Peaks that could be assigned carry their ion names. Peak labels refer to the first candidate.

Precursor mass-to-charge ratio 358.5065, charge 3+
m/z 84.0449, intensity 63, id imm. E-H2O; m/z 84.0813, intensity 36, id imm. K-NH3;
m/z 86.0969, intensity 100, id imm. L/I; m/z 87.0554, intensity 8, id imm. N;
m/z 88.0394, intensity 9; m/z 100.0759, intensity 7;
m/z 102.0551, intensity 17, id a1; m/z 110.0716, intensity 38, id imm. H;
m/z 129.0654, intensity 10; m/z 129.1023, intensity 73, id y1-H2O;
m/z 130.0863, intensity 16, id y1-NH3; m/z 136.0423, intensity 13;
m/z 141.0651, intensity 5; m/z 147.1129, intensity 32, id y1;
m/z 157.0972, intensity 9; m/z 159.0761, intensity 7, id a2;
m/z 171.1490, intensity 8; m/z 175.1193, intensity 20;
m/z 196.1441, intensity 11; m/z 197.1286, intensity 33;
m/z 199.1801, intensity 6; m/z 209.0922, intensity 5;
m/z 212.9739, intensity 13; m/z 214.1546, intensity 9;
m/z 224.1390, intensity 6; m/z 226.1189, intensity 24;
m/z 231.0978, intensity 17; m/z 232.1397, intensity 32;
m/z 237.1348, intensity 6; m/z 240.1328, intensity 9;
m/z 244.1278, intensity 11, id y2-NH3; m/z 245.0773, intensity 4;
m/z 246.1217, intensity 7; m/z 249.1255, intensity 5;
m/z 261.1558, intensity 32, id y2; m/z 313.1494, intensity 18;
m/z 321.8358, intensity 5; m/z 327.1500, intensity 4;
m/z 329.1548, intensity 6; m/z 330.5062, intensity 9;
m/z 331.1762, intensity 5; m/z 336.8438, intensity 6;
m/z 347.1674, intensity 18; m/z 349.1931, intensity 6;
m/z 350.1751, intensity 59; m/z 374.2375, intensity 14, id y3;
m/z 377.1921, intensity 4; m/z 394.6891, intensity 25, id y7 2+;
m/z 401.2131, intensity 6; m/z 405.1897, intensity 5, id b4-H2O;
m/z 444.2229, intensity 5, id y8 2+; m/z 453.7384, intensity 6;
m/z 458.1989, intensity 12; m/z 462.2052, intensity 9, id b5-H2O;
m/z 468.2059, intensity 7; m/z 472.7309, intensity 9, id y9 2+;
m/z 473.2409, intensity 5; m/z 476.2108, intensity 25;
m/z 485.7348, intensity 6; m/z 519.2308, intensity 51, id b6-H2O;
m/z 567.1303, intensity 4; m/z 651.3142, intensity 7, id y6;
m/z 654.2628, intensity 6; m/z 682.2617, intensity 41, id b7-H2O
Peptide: EGVHGGM[+31.9898]INK (confidence 0.90)
PTMs: dioxidation on M7
Mass error: +0.5 ppm
Share of listed intensity explained: 55%
Cleavages seen: 7 of 9
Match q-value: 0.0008
Observed mass: 1072.498 Da
Residues whose order the peaks leave open: G5-M7

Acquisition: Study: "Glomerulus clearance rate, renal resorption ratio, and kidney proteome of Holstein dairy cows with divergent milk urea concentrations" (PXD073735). Species of origin: Bos taurus. The sample: strain: German Holstein; material: kidney cortex and medulla; medium: total mixed ration, 15% crude protein. enzyme=trypsin. Spectrometer: Q Exactive HF.